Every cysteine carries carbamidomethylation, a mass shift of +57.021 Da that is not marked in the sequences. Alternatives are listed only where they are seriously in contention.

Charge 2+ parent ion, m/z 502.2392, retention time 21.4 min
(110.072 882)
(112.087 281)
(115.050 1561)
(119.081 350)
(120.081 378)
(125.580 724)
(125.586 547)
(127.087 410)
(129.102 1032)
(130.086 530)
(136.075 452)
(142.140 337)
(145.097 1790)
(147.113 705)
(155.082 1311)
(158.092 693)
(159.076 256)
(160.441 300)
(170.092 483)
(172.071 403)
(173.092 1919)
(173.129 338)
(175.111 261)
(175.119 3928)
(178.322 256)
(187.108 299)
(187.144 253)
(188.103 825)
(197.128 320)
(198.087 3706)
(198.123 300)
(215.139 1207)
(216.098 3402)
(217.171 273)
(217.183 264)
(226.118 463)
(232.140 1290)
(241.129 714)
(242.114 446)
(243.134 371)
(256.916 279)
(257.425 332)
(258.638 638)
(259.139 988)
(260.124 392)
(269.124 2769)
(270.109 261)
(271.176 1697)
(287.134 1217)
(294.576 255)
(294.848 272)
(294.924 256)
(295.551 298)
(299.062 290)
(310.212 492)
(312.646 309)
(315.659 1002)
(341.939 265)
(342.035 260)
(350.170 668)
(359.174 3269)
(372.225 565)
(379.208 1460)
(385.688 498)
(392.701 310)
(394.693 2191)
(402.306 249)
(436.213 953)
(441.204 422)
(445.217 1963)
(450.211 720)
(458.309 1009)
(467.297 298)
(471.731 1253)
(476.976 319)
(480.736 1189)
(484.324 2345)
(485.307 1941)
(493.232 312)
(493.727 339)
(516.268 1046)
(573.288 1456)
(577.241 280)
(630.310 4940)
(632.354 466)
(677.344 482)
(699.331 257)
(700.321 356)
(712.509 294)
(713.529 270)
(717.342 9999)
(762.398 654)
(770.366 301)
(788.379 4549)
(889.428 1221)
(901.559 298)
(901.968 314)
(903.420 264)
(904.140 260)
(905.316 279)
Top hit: (+43.01)-ATASGGHFGR - 90%
Modified residues: carbamylation on the N-terminus | Calculated mass: 1002.4631 Da | Cleavages seen: 9 of 9 | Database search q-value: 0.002 | Taxon: Phaffia rhodozyma | Measured neutral mass: 1002.464 Da
Peak labels:
- y7, 717.342
- y6, 630.310
- y8, 788.379
- y1, 175.119
- b2-H2O, 198.087
- b2, 216.098
- y7²⁺, 359.174
- b3-H2O, 269.124
- y8²⁺, 394.693
- y9²⁺, 445.217
- int TA, 173.092
- int TA-CO, 145.097
- b1, 115.050
- y3, 379.208
- y5, 573.288
- int TA-H2O, 155.082
- y2, 232.140
- y9, 889.428
- b3, 287.134
- y4, 516.268
- y6²⁺, 315.659
- a3, 259.139
- y9-H2O²⁺, 436.213
- immonium H, 110.072
- a2, 188.103
- y1-NH3, 158.092
- y7-H2O²⁺, 350.170
- y8-H2O²⁺, 385.688
- int TAS-H2O, 242.114
- int TAS, 260.124
- immonium F, 120.081
- y7-NH3, 700.321
- parent-NH3²⁺, 493.727
- parent-H2O²⁺, 493.232
- y8-H2O, 770.366
- immonium R-NH3, 112.087
- y7-H2O, 699.331
- int AS, 159.076

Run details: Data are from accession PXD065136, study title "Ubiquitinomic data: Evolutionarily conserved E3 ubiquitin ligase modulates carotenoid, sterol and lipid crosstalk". Sample from Phaffia rhodozyma. Experimental condition: strain: CBS 6938; material: cells; time: 12 h culture; extract: K-ε-GG ubiquitin remnant peptide enrichment. Proteolytic enzyme: trypsin. The measurements used Q Exactive HF-X as the mass spectrometer and HCD for fragmentation.